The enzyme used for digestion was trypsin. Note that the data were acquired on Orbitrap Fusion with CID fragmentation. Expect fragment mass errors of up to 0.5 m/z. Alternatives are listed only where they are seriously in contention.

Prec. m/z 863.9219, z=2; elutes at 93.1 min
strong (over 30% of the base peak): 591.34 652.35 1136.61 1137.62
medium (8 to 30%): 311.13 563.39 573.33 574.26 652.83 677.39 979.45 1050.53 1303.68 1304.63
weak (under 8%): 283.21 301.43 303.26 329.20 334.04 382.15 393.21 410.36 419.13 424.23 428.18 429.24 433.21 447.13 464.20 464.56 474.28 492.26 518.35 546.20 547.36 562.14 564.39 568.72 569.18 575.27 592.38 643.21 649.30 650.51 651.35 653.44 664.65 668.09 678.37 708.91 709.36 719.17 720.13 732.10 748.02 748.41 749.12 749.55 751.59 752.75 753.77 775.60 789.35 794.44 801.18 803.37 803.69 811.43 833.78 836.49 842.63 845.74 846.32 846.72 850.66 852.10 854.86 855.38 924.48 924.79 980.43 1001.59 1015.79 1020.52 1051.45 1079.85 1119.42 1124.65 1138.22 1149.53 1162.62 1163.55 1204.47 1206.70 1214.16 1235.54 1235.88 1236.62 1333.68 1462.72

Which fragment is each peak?
1136.61 is y9+; 1137.62 is y9+ 13C; 591.34 is b6+; 573.33 is b6-H2O+; 574.26 is b6-H2O+ 13C; 563.39 is a6+; 1235.54 is y10+; 492.26 is b5+; 811.43 is y6+; 592.38 is b6+ 13C; 474.28 is b5-H2O+; 464.20 is a5+; 794.44 is y6-NH3+

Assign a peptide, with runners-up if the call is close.
YTGGLVPDIC(cam)QQFTK
Certainty: 0.99
Not ruled out: none in contention

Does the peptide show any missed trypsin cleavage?
No missed sites.

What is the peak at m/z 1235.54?
Peak at m/z 1235.54, assigned y10+: the last 10 residues (VPDICQQFTK), charge 1+.

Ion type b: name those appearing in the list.
b5 and b6.